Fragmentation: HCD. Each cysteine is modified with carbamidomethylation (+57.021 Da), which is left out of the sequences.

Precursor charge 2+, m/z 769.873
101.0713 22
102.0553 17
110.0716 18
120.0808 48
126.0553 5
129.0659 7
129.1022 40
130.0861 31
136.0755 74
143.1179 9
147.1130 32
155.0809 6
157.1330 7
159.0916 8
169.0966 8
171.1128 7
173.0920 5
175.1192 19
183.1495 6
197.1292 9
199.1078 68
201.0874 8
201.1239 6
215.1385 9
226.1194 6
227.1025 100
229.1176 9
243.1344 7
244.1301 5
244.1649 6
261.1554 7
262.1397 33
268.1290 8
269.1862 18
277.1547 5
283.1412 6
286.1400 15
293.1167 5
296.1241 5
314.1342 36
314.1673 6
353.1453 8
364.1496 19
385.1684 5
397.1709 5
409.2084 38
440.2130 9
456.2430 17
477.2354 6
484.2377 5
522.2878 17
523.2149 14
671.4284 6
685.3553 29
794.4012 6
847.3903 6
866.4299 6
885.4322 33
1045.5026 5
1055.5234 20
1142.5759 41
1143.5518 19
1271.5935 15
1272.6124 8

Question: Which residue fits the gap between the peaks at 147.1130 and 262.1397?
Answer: Gap of 115.0267 observed, consistent with residue mass 115.0269 for aspartate (D).

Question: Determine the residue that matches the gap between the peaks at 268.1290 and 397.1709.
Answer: The match is glutamate (E): gap 129.0419, residue mass 129.0426.

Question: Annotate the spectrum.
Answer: {"int. PE": 227.1025, "Y immonium": 136.0755, "int. PE-CO": 199.1078, "F immonium": 120.0808, "y10": 1142.5759, "y1-H2O": 129.1022, "y3": 409.2084, "int. PES": 314.1342, "y7": 885.4322, "y2": 262.1397, "y1": 147.1130, "y1-NH3": 130.0861, "y5": 685.3553, "int. AEY": 364.1496, "E immonium": 102.0553, "y4": 522.2878, "b6-H2O": 523.2149, "int. GL-CO": 143.1179, "int. AE": 201.0874, "b3": 268.1290, "int. AP": 169.0966, "int. GL": 171.1128, "int. LAEY": 477.2354, "b4": 397.1709, "int. PES-H2O": 296.1241, "int. AE-CO": 173.0920, "int. YL": 277.1547, "int. PESGL": 484.2377, "y2-H2O": 244.1301, "int. APES": 385.1684}

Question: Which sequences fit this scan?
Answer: [Acetyl]-GAPESGLAEYLFDK
Est. probability: 99%

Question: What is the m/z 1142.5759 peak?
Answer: m/z 1142.5759 is due to y10, that is, the last 10 residues (SGLAEYLFDK), charge 1+.

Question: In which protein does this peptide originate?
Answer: Ferritin heavy chain (FTH1, P02794), residues 160 to 173.

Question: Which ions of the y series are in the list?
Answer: y1, y2, y3, y4, y5, y7 and y10.